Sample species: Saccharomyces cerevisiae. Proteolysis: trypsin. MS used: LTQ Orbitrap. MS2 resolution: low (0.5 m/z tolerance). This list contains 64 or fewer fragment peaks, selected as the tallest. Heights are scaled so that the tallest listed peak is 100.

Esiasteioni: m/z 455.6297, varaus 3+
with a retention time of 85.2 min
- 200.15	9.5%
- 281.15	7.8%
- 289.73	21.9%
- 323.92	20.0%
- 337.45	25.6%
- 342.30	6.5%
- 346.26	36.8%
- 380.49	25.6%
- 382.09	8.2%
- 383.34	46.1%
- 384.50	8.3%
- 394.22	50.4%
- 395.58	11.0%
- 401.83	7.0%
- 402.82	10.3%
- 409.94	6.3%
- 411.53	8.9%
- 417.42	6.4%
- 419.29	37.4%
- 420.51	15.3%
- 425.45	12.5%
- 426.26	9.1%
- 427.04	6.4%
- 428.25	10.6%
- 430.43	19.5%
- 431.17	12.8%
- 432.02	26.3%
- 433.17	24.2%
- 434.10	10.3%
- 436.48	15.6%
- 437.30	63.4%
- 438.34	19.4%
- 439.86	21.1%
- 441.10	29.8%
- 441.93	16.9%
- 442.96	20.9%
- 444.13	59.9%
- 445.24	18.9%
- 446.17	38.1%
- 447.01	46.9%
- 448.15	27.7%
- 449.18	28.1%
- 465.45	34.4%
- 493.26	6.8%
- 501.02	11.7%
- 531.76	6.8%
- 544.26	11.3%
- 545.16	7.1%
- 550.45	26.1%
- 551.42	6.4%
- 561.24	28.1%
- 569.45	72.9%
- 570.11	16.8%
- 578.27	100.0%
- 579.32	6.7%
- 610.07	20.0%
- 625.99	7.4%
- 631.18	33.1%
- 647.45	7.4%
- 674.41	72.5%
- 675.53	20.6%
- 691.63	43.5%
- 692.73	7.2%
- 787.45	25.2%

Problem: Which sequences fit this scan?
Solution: NIHPVIIIQALK[Label:13C(6)] - confident

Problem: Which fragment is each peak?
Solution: a2 = 200.15 | b5^2+ = 281.15 | y5^2+ = 289.73 | y6^2+ = 346.26 | b7^2+ = 394.22 | y7^2+ = 402.82 | y4 = 465.45 | y9^2+ = 501.02 | b5-NH3 = 544.26 | b10^2+ = 550.45 | b5 = 561.24 | y10^2+ = 569.45 | y5 = 578.27 | y5 iso1 = 579.32 | y11^2+ = 625.99 | b6 = 674.41 | b6 iso1 = 675.53 | y6 = 691.63 | y6 iso1 = 692.73 | b7 = 787.45

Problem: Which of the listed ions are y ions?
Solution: y4, y5, y6, y7, y9, y10 and y11.

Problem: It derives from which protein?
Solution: T-complex protein 1 subunit gamma (CCT3, P39077), residues 115 to 126.

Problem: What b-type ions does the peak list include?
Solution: b5, b6, b7 and b10.